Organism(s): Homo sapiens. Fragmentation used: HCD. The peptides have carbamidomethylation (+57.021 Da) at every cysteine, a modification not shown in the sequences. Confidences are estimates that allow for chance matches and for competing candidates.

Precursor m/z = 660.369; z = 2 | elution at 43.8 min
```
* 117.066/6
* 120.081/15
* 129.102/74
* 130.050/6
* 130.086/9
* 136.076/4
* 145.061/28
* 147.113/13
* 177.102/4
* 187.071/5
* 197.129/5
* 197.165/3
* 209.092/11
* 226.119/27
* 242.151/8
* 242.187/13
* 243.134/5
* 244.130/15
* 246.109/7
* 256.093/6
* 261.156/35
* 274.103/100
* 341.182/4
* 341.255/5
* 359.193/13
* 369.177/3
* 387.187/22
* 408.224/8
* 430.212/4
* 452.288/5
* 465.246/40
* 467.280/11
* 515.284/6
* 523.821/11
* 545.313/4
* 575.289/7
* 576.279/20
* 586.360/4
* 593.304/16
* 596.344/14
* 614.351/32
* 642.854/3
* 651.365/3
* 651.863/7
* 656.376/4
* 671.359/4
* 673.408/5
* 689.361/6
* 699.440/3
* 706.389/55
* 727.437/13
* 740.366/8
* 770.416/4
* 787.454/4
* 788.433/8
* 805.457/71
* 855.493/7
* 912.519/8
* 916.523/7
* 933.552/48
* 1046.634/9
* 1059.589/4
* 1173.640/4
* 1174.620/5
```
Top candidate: SGEIKVLQGFNK
How sure: confident
Could also be: nothing close
Modified residues: none; Intensity explained: 86%; Backbone bonds with an ion: 10 of 11; Source protein: Golgi-associated PDZ and coiled-coil motif-containing protein (GOPC, Q9HD26); Residues: 412-423; Organism: Homo sapiens
Explained peaks: 117.066 a(2)+; 120.081 Imm-F; 129.102 y(1)-H2O+; 130.086 y(1)-NH3+; 145.061 b(2)+; 147.113 y(1)+; 187.071 int. GE; 242.151 int. LQ; 242.187 int. IK; 243.134 int. EI; 244.130 y(2)-NH3+; 246.109 a(3)+; 256.093 b(3)-H2O+; 261.156 y(2)+; 274.103 b(3)+; 341.255 int. IKV; 359.193 a(4)+; 369.177 b(4)-H2O+; 387.187 b(4)+; 408.224 y(3)+; 465.246 y(4)+; 467.280 y(8)++; 515.284 b(5)+; 523.821 y(9)++; 576.279 y(5)-NH3+; 586.360 a(6)+; 593.304 y(5)+; 596.344 b(6)-H2O+; 614.351 b(6)+; 651.365 prec-H2O++; 651.863 prec-NH3++; 689.361 y(6)-NH3+; 699.440 a(7)+; 706.389 y(6)+; 727.437 b(7)+; 788.433 y(7)-NH3+; 805.457 y(7)+; 855.493 b(8)+; 912.519 b(9)+; 916.523 y(8)-NH3+; 933.552 y(8)+; 1046.634 y(9)+; 1059.589 b(10)+